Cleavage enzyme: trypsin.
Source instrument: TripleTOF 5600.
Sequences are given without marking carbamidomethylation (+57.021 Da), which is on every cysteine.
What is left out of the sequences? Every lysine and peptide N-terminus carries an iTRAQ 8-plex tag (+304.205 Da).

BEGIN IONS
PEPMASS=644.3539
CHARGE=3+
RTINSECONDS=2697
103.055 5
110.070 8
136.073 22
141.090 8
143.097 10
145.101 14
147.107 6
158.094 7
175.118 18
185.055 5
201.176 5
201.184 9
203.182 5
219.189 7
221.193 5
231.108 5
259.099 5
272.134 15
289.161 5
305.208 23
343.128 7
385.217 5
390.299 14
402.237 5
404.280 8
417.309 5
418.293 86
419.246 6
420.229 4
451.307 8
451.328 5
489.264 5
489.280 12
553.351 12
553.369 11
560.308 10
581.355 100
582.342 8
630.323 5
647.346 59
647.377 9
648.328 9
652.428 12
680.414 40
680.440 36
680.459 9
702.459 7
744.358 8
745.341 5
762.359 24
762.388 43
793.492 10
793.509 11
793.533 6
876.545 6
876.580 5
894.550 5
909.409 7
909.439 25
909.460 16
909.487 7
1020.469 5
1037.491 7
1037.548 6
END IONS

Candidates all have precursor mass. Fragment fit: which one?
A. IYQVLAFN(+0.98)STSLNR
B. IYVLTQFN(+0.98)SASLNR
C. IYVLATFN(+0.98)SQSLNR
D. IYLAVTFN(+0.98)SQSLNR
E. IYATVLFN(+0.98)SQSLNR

B - IYVLTQFN(+0.98)SASLNR.

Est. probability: 0.99
Peak labels: immonium Y (136.073) | y1-NH3+ (158.094) | y1+ (175.118) | y2-NH3+ (272.134) | y2+ (289.161) | y3-NH3+ (385.217) | a1+ (390.299) | b1+ (418.293) | y4+ (489.280) | a2+ (553.369) | y5+ (560.308) | b2+ (581.355) | y6-NH3+ (630.323) | y6+ (647.346) | a3+ (652.428) | b3+ (680.440) | y7-H2O+ (744.358) | y7-NH3+ (745.341) | y7+ (762.388) | b4+ (793.509) | b5-H2O+ (876.545) | b5+ (894.550) | y8+ (909.439) | y9-NH3+ (1020.469) | y9+ (1037.491)